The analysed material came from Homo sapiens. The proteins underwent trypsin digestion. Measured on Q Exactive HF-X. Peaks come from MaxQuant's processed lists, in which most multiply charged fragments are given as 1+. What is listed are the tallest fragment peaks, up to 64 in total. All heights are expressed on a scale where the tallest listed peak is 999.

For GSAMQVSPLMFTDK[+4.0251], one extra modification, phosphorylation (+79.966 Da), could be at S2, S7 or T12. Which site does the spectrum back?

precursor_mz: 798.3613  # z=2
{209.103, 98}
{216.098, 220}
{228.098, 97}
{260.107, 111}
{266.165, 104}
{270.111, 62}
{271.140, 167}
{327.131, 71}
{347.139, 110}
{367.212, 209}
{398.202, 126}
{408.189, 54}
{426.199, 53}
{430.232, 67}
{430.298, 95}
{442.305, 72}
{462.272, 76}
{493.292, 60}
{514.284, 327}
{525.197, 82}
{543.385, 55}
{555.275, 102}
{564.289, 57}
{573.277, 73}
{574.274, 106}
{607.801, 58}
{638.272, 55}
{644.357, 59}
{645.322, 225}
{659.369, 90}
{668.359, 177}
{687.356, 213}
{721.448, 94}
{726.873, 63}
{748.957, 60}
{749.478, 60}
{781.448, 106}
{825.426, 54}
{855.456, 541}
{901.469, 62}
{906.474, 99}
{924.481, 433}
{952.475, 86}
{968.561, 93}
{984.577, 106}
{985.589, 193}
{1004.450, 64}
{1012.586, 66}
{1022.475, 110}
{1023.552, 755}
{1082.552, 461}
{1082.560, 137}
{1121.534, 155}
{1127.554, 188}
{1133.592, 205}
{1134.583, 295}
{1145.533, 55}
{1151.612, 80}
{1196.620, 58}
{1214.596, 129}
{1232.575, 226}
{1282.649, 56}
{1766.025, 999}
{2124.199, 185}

The modification is located at S7, i.e. GSAMQVS[+79.9663]PLMFTDK[+4.0251]. b3 at 216.098, y8 at 1022.475 and y9 at 1121.534 can be explained by S7 but not by S2. The modification must be on S7, not on T12, to fit y4 at 514.284, y5 at 645.322 and y7 at 855.456.

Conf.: 99%
What each peak is: 1023.552 y9-98 | 855.456 y7 | 924.481 y8-98 | 514.284 y4 | 1232.575 b12-98 | 645.322 y5 | 216.098 b3 | 367.212 y3 | 1121.534 y9 | 1022.475 y8 | 347.139 b4 | 574.274 b6 | 266.165 y2 | 1151.612 y10-98 | 1004.450 y8-18 | 1282.649 y11-98